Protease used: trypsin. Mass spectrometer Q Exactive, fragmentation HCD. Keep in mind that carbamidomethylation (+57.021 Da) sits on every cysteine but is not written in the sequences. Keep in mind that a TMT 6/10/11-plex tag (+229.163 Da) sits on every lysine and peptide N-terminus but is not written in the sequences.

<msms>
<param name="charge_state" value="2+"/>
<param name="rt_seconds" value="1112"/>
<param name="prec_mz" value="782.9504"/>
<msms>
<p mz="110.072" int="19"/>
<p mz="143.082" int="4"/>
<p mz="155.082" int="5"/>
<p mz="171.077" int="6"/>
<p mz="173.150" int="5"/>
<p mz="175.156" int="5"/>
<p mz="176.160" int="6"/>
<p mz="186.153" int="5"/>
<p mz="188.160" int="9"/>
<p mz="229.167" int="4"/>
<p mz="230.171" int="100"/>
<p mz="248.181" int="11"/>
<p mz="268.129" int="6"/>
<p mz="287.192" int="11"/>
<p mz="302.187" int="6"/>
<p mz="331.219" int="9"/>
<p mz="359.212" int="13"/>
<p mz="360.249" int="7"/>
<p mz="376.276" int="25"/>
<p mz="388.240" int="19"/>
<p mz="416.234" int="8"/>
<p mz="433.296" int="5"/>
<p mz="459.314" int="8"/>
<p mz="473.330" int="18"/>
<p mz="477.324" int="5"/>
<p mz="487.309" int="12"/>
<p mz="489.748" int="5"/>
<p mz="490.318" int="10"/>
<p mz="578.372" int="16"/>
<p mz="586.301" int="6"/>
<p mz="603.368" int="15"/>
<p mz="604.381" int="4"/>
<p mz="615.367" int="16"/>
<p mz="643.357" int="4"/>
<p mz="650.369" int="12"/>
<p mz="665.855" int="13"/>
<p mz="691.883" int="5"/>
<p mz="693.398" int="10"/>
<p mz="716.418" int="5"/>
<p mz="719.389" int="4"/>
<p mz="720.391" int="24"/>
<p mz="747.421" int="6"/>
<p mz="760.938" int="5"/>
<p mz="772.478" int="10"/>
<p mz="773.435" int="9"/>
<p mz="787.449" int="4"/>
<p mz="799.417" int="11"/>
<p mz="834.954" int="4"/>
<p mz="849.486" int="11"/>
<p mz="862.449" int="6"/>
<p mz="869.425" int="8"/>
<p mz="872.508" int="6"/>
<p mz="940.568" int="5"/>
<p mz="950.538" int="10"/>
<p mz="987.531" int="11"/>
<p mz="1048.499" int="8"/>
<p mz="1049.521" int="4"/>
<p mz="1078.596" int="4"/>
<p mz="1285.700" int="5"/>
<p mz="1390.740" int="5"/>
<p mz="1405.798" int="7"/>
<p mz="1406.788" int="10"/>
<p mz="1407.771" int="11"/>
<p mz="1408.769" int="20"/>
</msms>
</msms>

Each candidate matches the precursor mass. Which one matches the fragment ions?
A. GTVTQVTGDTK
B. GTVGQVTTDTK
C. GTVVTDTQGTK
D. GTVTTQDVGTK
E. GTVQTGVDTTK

Choose E, GTVQTGVDTTK. Count the b and y ions that match: 8 for A, 8 for B, 6 for C, 6 for D and 15 for E.

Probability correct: 99%
What each peak is: {"whole tag": 230.171, "b1": 287.192, "a2": 360.249, "y1": 376.276, "b2": 388.240, "a3": 459.314, "y2": 477.324, "b3": 487.309, "y3": 578.372, "b4": 615.367, "y4": 693.398, "b5": 716.418, "b6": 773.435, "y6": 849.486, "b7": 872.508, "y7": 950.538, "b8": 987.531, "y8": 1078.596}